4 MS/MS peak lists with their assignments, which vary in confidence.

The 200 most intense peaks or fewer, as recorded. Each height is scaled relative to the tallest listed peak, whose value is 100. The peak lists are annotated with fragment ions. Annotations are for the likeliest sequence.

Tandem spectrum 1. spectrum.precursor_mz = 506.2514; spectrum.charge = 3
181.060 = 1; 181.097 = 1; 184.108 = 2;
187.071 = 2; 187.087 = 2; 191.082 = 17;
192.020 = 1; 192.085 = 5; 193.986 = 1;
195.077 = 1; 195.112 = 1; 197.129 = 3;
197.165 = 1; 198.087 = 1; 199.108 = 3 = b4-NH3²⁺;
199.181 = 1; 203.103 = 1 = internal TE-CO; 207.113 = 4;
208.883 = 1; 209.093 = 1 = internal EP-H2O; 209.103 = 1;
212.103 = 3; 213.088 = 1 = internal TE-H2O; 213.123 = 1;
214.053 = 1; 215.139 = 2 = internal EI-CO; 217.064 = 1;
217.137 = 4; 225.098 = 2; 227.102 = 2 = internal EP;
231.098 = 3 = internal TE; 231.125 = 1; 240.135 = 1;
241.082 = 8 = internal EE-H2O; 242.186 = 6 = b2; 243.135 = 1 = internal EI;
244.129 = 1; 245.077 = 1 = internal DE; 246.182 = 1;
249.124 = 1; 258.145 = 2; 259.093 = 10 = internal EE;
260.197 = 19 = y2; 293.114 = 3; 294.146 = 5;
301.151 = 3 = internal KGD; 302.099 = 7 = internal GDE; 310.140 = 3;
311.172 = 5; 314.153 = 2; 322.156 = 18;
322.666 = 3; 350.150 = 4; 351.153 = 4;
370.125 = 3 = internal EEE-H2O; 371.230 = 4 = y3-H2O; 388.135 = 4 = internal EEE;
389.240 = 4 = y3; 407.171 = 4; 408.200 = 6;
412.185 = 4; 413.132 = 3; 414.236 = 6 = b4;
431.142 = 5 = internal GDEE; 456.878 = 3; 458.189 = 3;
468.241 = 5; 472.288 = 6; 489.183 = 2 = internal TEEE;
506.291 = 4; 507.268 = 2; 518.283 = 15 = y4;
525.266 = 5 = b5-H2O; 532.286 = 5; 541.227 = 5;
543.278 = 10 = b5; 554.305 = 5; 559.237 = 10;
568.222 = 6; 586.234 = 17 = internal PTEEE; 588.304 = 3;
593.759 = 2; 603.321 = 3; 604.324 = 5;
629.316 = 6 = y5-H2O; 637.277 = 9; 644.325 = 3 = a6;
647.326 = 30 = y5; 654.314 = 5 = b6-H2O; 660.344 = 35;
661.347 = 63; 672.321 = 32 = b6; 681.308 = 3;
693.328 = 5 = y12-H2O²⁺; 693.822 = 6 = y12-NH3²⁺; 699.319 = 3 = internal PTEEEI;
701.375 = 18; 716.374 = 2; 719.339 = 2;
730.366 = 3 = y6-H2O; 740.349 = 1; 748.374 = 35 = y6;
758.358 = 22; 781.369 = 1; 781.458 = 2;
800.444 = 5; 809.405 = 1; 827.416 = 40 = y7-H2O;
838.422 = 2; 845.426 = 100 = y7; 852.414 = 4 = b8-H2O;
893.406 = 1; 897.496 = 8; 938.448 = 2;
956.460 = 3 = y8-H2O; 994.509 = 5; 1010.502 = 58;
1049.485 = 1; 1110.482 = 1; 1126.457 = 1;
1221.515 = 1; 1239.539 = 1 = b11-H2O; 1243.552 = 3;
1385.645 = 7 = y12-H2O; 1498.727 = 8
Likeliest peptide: LKGDEEPTEEEIK (confidence 99%)
PTMs: none | Molecular formula: C64H105N15O27 | Theoretical neutral mass: 1515.7304 Da | Share of listed intensity explained: 49% | Bonds covered: 9 of 12 | Measured neutral mass: 1515.732 Da

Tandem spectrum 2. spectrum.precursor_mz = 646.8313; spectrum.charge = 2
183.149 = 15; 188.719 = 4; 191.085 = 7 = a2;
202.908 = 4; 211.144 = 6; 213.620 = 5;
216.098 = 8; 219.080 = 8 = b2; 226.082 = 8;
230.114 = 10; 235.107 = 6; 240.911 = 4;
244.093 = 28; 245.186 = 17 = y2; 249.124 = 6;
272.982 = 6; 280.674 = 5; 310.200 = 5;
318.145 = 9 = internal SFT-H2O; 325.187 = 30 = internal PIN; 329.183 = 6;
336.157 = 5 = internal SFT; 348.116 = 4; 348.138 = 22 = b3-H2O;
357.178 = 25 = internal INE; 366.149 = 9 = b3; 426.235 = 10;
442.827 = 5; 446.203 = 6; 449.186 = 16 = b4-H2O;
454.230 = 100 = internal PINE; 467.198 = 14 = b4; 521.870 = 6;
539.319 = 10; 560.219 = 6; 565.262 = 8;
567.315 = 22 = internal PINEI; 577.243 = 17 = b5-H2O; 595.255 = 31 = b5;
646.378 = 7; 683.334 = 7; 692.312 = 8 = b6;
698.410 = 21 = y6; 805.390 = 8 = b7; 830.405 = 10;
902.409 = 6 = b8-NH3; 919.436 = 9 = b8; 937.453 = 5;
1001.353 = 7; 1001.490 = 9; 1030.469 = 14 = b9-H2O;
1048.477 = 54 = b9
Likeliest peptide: MSFTQPINEIL (confidence 99%)
PTMs: none | Molecular formula: C58H93N13O18S | Theoretical neutral mass: 1291.6482 Da | Share of listed intensity explained: 67% | Bonds covered: 8 of 10 | Measured neutral mass: 1291.648 Da

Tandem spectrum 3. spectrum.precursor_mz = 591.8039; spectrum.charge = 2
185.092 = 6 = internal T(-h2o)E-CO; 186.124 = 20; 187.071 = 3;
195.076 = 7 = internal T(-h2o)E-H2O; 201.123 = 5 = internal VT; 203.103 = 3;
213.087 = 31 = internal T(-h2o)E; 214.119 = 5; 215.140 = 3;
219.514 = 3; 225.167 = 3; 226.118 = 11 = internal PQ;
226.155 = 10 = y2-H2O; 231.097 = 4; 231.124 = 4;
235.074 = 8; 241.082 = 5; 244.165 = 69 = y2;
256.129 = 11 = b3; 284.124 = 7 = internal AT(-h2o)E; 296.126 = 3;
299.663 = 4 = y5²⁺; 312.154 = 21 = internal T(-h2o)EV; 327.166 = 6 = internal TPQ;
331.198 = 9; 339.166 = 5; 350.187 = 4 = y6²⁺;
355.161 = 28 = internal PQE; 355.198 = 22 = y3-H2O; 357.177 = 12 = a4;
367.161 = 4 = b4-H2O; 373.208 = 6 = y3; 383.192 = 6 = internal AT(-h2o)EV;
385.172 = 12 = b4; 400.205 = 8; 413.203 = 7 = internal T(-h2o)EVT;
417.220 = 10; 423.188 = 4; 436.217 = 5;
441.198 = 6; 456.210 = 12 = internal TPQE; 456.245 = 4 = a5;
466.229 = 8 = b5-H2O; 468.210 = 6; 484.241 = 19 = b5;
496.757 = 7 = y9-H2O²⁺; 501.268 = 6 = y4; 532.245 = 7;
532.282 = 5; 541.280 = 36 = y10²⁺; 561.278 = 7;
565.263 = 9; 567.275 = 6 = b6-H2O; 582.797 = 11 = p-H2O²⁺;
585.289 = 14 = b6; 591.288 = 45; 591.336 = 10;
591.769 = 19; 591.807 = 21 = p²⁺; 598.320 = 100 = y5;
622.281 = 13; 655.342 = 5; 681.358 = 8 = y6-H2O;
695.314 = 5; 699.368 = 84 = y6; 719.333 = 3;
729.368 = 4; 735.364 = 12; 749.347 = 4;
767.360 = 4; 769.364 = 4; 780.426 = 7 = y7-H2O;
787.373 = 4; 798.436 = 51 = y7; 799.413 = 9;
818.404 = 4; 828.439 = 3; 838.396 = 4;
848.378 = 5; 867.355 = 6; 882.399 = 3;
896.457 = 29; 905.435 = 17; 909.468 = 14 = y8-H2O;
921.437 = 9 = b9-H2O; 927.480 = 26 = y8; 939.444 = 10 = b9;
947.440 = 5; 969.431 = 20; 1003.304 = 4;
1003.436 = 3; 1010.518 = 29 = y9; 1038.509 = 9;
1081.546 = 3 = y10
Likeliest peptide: TAT(-h2o)EVTPQEPK (confidence 80%); else TATE(-h2o)VTPQEPK (confidence 5%)
The peaks do not settle the modification site.
Measured neutral mass: 1181.593 Da

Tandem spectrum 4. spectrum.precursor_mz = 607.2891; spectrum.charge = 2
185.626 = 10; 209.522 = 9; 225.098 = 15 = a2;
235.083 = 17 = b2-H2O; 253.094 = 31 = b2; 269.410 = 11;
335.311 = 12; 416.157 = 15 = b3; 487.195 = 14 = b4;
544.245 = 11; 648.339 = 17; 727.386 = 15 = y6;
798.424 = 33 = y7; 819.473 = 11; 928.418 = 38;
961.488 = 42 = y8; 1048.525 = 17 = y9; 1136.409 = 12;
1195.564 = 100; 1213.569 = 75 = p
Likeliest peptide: (fo)-HSYAQSSHIR (confidence 35%)
Measured neutral mass: 1212.564 Da

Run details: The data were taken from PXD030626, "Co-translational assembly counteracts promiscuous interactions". Organism(s): Saccharomyces cerevisiae. Digestion of the proteins employed trypsin. Analysis was carried out on Orbitrap Fusion Lumos. The peak lists were processed by MaxQuant, which moves fragments of known charge to their 1+ m/z.